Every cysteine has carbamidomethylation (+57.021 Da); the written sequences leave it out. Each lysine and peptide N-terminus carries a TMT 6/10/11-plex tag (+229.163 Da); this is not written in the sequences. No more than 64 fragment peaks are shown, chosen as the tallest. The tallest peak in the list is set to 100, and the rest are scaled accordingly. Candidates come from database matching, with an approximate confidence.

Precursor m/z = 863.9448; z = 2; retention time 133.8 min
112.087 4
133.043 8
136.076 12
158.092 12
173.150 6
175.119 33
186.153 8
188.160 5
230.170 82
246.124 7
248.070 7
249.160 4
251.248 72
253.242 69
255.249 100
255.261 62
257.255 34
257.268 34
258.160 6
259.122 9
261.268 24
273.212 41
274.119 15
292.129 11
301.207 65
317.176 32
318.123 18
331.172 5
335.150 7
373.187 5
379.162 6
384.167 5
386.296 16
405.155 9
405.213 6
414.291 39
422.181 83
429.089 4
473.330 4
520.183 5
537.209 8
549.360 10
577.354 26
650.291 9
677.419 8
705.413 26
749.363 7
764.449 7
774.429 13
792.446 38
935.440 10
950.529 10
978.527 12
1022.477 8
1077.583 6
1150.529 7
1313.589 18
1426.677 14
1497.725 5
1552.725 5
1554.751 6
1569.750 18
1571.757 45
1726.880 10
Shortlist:
- ALYQSWVLDSCR	99%
PTMs: only the fixed ones | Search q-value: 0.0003 | Species: Cyprinodon variegatus | Neutral mass: 1725.875 Da | Order not shown by the fragments: none
Explained peaks: 422.181 -> y3, 230.170 -> intact tag, 301.207 -> b1, 273.212 -> a1, 414.291 -> b2, 792.446 -> b5, 175.119 -> y1, 577.354 -> b3, 705.413 -> b4, 1313.589 -> y10, 318.123 -> y2-17, 386.296 -> a2, 274.119 -> int. SW, 1426.677 -> y11, 774.429 -> b5-18, 978.527 -> b6, 136.076 -> imm Y, 158.092 -> y1-17, 292.129 -> int. YQ, 549.360 -> a3, 935.440 -> y7, 1726.880 -> precursor, 950.529 -> a6, 650.291 -> y5, 405.155 -> y3-17, 677.419 -> a4, 1022.477 -> y8, 133.043 -> imm C(cam), 537.209 -> y4, 335.150 -> y2, 248.070 -> int. SC, 246.124 -> int. SW-28, 749.363 -> y6, 1150.529 -> y9, 764.449 -> a5, 379.162 -> int. YQS, 1077.583 -> b7, 405.213 -> int. LYQ, 520.183 -> y4-17, 373.187 -> int. SWV, 112.087 -> imm R-17

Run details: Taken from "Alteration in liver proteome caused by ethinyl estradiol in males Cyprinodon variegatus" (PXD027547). Sample species: Cyprinodon variegatus. Conditions of this sample: run type: fraction series; material: liver; sex: male; TMT mix: 5 ethinyl estradiol 100 ng/L pools and 5 solvent control (DMSO) pools; time: 7 days exposure. The protease here was trypsin. The instrument used was LTQ Orbitrap Elite.